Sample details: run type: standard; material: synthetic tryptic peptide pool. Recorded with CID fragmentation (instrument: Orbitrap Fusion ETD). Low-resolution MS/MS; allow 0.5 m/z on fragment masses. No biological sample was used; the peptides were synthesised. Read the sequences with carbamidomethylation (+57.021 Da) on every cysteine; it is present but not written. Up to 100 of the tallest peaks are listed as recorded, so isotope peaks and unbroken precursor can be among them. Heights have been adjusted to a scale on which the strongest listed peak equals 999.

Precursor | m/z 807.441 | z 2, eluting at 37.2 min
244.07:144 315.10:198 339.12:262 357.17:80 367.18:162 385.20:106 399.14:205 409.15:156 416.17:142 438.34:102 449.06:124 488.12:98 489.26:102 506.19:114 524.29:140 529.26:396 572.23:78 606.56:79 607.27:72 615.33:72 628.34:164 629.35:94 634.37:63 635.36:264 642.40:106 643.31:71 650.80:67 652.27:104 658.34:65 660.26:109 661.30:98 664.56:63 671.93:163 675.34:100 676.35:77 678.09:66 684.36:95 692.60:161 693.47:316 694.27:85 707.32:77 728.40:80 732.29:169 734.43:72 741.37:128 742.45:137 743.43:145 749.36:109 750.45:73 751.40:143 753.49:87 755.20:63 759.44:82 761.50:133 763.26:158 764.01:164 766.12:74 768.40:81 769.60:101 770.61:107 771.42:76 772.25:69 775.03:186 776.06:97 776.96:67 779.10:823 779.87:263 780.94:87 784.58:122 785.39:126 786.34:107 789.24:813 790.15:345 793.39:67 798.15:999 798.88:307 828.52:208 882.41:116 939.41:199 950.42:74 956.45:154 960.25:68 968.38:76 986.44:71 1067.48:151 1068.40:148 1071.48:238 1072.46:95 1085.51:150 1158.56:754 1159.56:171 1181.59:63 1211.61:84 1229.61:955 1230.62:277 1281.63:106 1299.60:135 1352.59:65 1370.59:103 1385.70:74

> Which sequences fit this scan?
EVGVASDQSLVLTAPK
Probability: 0.99

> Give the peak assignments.
244.07,y2
315.10,y3
357.17,a4
367.18,b4-18
385.20,b4
399.14,y4-17
416.17,y4
529.26,y5
615.33,y12^2+
628.34,y6
658.34,b7
693.47,y14^2+
741.37,y7
798.15,prec-18^2+
828.52,y8
956.45,y9
968.38,b10-18
986.44,b10
1067.48,b11-18
1071.48,y10
1072.46,y10 isotope
1085.51,b11
1158.56,y11
1159.56,y11 isotope
1181.59,b12-17
1211.61,y12-18
1229.61,y12
1230.62,y12 isotope
1281.63,b13-18
1299.60,b13
1352.59,b14-18
1370.59,b14
1385.70,y14

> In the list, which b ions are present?
b4, b7, b10, b11, b13 and b14.

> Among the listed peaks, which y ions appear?
y2, y3, y4, y5, y6, y7, y8, y9, y10, y11, y12 and y14.

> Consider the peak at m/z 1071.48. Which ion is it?
Ion y10 is the peak at m/z 1071.48: the last 10 residues (DQSLVLTAPK), charge 1+.

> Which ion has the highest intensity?
The signal at m/z 798.15 is annotated prec-18^2+: the whole peptide after loss of water.